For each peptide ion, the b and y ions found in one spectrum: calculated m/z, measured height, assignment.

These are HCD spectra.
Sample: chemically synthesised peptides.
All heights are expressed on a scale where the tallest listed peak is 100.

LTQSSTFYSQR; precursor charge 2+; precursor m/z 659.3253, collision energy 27
975.453/100% y8,
888.421/52% y7,
1103.512/47% y9,
801.389/38% y6,
553.273/37% y4,
700.341/33% y5,
390.210/29% y3,
215.139/20% b2,
552.259/14% y9²⁺,
602.783/12% y10²⁺,
430.230/8% b4,
1204.559/8% y10,
175.119/7% y1,
343.198/6% b3,
303.178/5% y2

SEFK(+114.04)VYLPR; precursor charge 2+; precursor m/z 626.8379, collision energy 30
647.388/100% y5,
548.319/83% y4,
272.172/64% y2,
518.801/61% y7²⁺,
889.525/45% y6,
217.082/35% b2,
385.256/33% y3,
1036.594/32% y7,
445.266/13% y6²⁺,
606.288/11% b4,
175.119/8% y1,
705.357/8% b5,
981.504/7% b7,
364.150/6% b3,
868.420/6% b6

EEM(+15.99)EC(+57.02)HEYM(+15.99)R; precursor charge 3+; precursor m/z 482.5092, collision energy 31
456.179/100% y6²⁺,
594.218/97% y8²⁺,
520.700/96% y7²⁺,
376.163/49% y5²⁺,
614.260/46% y4,
485.218/43% y3,
175.119/21% y1,
751.319/18% y5,
322.154/12% y2,
658.739/12% y9²⁺,
911.350/4% y6

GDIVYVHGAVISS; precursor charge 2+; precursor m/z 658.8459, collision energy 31
1011.526/100% b10,
193.082/85% y2,
912.457/61% b9,
286.140/39% b3,
1124.610/32% b11,
784.399/18% b7,
932.484/17% y9,
106.050/16% y1,
385.208/14% b4,
1031.552/11% y10,
841.420/10% b8,
306.166/9% y3,
548.271/9% b5,
670.352/9% y7,
647.340/8% b6,
769.420/6% y8,
173.056/4% b2,
456.732/4% b9²⁺,
630.335/3% y12²⁺,
421.214/2% b8²⁺,
506.267/2% b10²⁺,
1211.642/2% b12

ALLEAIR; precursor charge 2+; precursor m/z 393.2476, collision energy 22
601.367/100% y5,
488.283/42% y4,
185.128/36% b2,
301.187/21% y5²⁺,
359.240/17% y3,
298.213/5% b3,
357.729/5% y6²⁺,
175.119/2% y1,
288.203/2% y2,
714.451/2% y6,
427.255/1% b4

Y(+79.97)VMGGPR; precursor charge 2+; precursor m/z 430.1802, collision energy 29
517.255/100% y5,
386.215/57% y4,
343.105/20% b2,
329.193/7% y3,
616.324/6% y6,
175.119/3% y1,
272.172/3% y2,
259.131/2% y5²⁺

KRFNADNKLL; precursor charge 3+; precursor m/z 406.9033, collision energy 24
487.762/100% b8²⁺,
544.304/86% b9²⁺,
132.102/54% y1,
245.186/20% y2,
366.693/20% b6²⁺,
602.351/20% y5,
487.324/18% y4,
545.804/14% y9²⁺,
846.422/12% b7,
546.315/10% b4,
732.379/10% b6,
423.714/7% b7²⁺,
673.388/7% y6,
373.281/4% y3,
273.661/3% b4²⁺,
309.180/3% b5²⁺,
617.352/3% b5,
285.203/2% b2,
337.198/2% y6²⁺,
432.272/2% b3,
974.517/2% b8,
301.679/1% y5²⁺,
467.753/1% y8²⁺

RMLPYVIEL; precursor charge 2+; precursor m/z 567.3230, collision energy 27
760.417/100% b6,
873.502/73% b7,
1002.544/27% b8,
661.349/25% b5,
132.102/22% y1,
380.712/13% b6²⁺,
437.254/10% b7²⁺,
261.145/8% y2,
401.233/7% b3,
374.229/6% y3,
733.413/6% y6

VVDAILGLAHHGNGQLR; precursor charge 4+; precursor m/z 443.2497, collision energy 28
580.308/100% y11²⁺,
636.850/83% y12²⁺,
781.406/18% y7,
644.347/17% y6,
495.255/16% y9²⁺,
693.392/15% y13²⁺,
459.736/14% y8²⁺,
385.208/13% b4,
551.797/10% y10²⁺,
199.144/9% b2,
314.171/8% b3,
391.207/8% y7²⁺,
728.910/7% y14²⁺,
786.424/7% y15²⁺,
498.292/5% b5,
424.902/4% y12³⁺,
175.119/3% y1,
387.207/3% y11³⁺,
918.465/3% y8,
462.597/2% y13³⁺,
473.283/2% y4,
524.618/2% y15³⁺,
587.326/2% y5,
368.200/1% y10³⁺,
486.276/1% y14³⁺

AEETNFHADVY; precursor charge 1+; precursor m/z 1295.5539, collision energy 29
1015.412/100% b9,
1114.480/81% b10,
829.348/75% b7,
604.273/63% y5,
900.385/55% b8,
692.289/24% b6,
751.341/14% y6,
1095.474/9% y9,
865.384/8% y7,
966.432/8% y8,
545.220/7% b5,
330.130/4% b3,
431.177/4% b4,
201.087/3% b2,
1224.517/2% y10

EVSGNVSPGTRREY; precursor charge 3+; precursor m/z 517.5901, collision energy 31
661.826/100% y12²⁺,
618.310/31% y11²⁺,
483.244/30% y8²⁺,
532.778/23% y9²⁺,
182.081/16% y1,
589.799/16% y10²⁺,
439.728/9% y7²⁺,
229.118/4% b2,
711.360/2% y13²⁺,
724.374/2% y5